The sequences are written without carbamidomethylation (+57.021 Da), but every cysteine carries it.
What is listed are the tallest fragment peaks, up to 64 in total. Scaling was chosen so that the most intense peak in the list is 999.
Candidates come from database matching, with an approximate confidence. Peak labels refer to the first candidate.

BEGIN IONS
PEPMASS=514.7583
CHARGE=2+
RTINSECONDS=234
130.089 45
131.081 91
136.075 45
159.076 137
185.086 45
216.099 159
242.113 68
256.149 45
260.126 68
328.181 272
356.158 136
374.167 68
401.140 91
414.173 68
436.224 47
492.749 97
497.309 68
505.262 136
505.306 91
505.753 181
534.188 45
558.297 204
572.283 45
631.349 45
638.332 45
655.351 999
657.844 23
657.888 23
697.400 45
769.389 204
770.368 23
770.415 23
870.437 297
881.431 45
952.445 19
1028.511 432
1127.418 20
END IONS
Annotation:
  558.297 y5
  655.351 y6
  328.181 y6^2
  769.389 y7
  870.437 y8
  159.076 b2
  260.126 b3
  374.167 b4
  638.332 y6-NH3
  242.113 b3-H2O
  356.158 b4-H2O
  131.081 a2
  505.753 precursor-H2O^2
  1028.511 precursor
  216.099 internal TN
Assignment: SATNPPQSAR
Confidence in the match: fairly confident
Molecular formula: C41H69N15O16
Cleavages seen: 4 of 9
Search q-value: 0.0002
Measured neutral mass: 1027.502 Da

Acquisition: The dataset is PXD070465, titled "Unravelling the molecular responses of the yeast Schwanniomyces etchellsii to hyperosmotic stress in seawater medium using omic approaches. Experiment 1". Recorded for this sample: organism: Schwanniomyces etchellsii; strain: CECT 11406; material: yeast cells. Proteolytic enzyme: trypsin. What were the spectra measured on? TripleTOF 6600+.